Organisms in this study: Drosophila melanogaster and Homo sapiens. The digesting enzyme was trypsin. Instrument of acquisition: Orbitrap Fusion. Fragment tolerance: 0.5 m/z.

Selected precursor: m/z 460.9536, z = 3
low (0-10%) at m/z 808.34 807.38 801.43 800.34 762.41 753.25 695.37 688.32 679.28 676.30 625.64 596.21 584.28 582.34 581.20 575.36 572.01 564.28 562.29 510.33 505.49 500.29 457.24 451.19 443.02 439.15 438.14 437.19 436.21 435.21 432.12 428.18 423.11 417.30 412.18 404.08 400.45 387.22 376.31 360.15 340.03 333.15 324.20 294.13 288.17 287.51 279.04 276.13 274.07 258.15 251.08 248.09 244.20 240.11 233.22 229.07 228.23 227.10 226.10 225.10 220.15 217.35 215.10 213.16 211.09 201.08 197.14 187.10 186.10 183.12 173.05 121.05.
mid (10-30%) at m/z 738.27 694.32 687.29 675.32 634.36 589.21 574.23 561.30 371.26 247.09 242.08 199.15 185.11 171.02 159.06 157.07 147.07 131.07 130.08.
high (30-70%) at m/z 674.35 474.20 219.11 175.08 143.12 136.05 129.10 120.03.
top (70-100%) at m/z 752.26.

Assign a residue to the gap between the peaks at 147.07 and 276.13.
The gap equals 129.06 and corresponds to glutamate (E), which has a residue mass of 129.04.

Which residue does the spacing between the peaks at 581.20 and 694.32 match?
The spacing of 113.12 matches leucine or isoleucine (L/I), whose residue mass is 113.08.

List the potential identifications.
LQEPLLLLGKEK - 99%

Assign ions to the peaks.
y1-H2O at 129.10; y1 at 147.07; b2-NH3 at 225.10; b2 at 242.08; y2 at 276.13; b3 at 371.26; y3 at 404.08; b4-NH3 at 451.19; y8++ at 457.24; y5 at 574.23; y5 iso1 at 575.36; b5 at 581.20; y11++ at 634.36; y6 at 687.29; y6 iso1 at 688.32; b6 at 694.32; b6 iso1 at 695.37; b7 at 807.38

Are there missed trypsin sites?
Missed after K10; count 1.

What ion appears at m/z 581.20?
Peak at m/z 581.20, assigned b5: the first 5 residues (LQEPL), charge 1+.

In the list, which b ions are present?
b2, b3, b5, b6 and b7.

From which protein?
Small ribosomal subunit protein uS9 (RpS16, Q9W237, Drosophila melanogaster), residues 53 to 64.